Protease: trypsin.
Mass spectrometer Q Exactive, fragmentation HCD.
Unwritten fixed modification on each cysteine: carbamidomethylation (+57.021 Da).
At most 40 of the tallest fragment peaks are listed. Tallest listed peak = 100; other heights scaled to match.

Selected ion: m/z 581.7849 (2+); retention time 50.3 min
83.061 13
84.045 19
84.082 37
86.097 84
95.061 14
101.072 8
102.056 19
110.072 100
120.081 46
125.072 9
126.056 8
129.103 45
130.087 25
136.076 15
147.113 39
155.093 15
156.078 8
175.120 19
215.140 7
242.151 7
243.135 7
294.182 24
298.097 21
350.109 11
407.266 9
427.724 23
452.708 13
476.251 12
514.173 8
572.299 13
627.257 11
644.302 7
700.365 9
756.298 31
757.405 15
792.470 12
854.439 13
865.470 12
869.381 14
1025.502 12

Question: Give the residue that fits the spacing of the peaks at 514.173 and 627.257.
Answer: A residue mass of 113.084, that of leucine or isoleucine (L/I), matches the observed gap of 113.084.

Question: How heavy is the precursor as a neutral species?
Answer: Subtract 1.00728 from the m/z and multiply the result by 2: 1161.555 Da.

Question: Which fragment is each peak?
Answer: immonium H 110.072, immonium L/I 86.097, immonium F 120.081, y1-H2O 129.103, y1 147.113, immonium K-NH3 84.082, b6 756.298, y1-NH3 130.087, y2 294.182, b2 298.097, immonium E 102.056, immonium E-H2O 84.045, b7 869.381, y8 1025.502, y7 865.470, b5 627.257, y3 407.266, b4 514.173, EL-CO internal 215.140, EL internal 243.135

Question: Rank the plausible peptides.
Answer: HCSELELFK
Chance of being right: 99%

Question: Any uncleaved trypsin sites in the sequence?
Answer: None were missed.

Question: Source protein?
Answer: Kelch-like protein 9 (Klhl9, Q6ZPT1, Mus musculus), residues 209 to 217.

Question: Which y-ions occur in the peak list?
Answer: y1, y2, y3, y7 and y8.

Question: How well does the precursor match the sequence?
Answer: The calculated m/z is 581.7817, so the error is +5.5 ppm.